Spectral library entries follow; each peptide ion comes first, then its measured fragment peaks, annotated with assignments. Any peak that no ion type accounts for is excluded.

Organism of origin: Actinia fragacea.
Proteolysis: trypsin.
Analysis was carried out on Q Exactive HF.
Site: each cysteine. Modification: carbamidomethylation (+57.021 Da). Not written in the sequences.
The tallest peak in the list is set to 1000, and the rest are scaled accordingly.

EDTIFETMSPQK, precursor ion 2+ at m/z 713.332
101.071=124 "Q immonium",102.055=170 "a1",120.080=293 "F immonium",129.102=242 "y1-H2O"
147.112=152 "y1",187.143=240 "TI-CO internal",215.138=426 "TI internal",217.080=126 "a2"
226.117=182 "PQ internal",227.065=145 "b2-H2O",245.075=269 "b2",328.112=402 "b3-H2O"
346.122=375 "b3",372.222=718 "y3",441.195=182 "b4-H2O",459.254=292 "y4"
691.340=296 "y6",820.381=364 "y7",967.450=1000 "y8",1080.531=174 "y9"
Match confidence: very strong

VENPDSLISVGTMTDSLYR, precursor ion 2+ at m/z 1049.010
175.118=61 "y1",201.122=97 "a2",213.085=56 "PD internal",229.117=106 "b2"
282.106=53 "PDS-H2O internal",300.117=121 "PDS internal",327.129=79 "NPD internal",343.160=89 "b3"
413.200=186 "PDSL internal",526.282=75 "PDSLI internal",538.294=219 "y4",737.344=69 "b7-H2O"
754.368=53 "y6",755.349=86 "b7",877.928=67 "y16(2+)",885.409=69 "y7"
986.451=93 "y8",1043.475=752 "y9",1142.546=290 "y10",1212.555=58 "y11-NH3"
1229.575=1000 "y11",1342.661=427 "y12",1455.746=161 "y13",1542.758=82 "y14"
1754.838=70 "y16",1755.838=108 "y16 iso1"
Match confidence: very strong

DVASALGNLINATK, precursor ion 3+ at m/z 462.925
130.085=88 "y1-NH3",131.081=143 "AS-CO internal",147.112=221 "y1",159.076=121 "AS internal"
187.107=1000 "a2",212.102=234 "ASA-H2O internal",215.102=251 "b2",228.133=84 "NL internal"
230.113=84 "ASA internal",248.158=106 "y2",319.195=95 "y3",355.157=120 "b4-H2O"
400.218=111 "INAT internal",433.239=244 "y4",546.322=244 "y5",773.456=114 "y7"
830.467=194 "y8"
Match confidence: very strong